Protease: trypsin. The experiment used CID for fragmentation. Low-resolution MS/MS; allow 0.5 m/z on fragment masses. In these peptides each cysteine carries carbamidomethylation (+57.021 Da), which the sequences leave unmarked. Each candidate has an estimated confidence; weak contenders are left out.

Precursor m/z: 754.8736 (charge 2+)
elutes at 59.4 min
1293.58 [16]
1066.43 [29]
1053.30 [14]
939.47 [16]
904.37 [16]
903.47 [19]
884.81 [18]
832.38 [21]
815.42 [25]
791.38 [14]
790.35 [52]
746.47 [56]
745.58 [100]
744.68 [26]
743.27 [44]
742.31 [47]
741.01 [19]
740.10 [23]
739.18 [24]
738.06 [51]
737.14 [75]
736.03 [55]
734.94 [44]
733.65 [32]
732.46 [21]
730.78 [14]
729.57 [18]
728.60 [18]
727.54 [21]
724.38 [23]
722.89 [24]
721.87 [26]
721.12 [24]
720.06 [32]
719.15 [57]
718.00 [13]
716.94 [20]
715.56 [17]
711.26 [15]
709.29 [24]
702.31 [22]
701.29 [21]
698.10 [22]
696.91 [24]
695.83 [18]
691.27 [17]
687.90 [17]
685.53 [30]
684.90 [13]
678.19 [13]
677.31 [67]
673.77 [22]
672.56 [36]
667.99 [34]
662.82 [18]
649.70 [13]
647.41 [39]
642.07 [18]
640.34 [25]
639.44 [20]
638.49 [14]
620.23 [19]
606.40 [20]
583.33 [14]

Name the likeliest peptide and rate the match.
#1 SQLNYILGDNPM(+15.99)K 99%

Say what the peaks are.
620.23: y5 | 677.31: y6 | 790.35: y7 | 903.47: y8 | 1066.43: y9 | 1293.58: y11 | 647.41: y11^2 | 711.26: y12^2 | 606.40: b5 | 719.15: b6 | 832.38: b7 | 701.29: b6-H2O | 815.42: b7-NH3 | 702.31: b6-NH3 or y12-H2O^2 | 745.58: prec-H2O^2 | 678.19: y6 M+1 | 720.06: b6 M+1 | 791.38: y7 M+1

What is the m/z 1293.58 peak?
Ion: y11. m/z: 1293.58. Corresponds to the last 11 residues (LNYILGDNPMK), charge 1+.